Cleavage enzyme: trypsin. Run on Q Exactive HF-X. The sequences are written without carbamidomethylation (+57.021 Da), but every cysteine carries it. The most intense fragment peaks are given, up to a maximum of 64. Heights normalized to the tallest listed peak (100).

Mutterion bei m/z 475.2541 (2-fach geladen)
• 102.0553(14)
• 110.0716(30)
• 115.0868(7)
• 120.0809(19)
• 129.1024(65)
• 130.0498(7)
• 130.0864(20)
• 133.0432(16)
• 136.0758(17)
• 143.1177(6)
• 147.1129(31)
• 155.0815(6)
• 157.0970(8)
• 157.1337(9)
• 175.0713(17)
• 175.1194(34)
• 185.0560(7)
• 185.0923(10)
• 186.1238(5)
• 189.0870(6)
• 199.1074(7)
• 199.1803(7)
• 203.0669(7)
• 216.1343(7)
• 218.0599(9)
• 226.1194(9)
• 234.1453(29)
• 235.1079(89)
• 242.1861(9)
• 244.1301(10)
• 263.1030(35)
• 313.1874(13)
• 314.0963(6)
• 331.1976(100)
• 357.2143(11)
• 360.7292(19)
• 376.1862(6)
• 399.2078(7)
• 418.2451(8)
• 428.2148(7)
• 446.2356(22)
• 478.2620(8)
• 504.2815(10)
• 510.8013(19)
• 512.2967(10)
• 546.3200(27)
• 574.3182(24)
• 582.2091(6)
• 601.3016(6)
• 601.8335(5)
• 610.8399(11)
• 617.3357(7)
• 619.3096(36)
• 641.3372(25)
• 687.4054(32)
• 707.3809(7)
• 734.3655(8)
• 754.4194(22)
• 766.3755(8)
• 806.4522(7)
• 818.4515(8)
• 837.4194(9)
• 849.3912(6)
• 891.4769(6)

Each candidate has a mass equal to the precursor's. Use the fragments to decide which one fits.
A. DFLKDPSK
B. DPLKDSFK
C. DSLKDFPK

A, which is DFLKDPSK.

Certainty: very high, 99%
Fragment matches:
mz,ion
120.0809,imm(F)
129.1024,y1-H2O+
130.0864,y1-NH3+
147.1129,y1+
157.0970,PS-CO internal
185.0923,PS internal
216.1343,y2-H2O+
234.1453,y2+
235.1079,a2+
242.1861,LK internal
244.1301,b4-NH3++
263.1030,b2+
313.1874,y3-H2O+
331.1976,y3+
357.2143,LKD internal
376.1862,b3+
428.2148,y4-H2O+
504.2815,b4+
574.3182,y5+
601.3016,b5-H2O+
619.3096,b5+
687.4054,y6+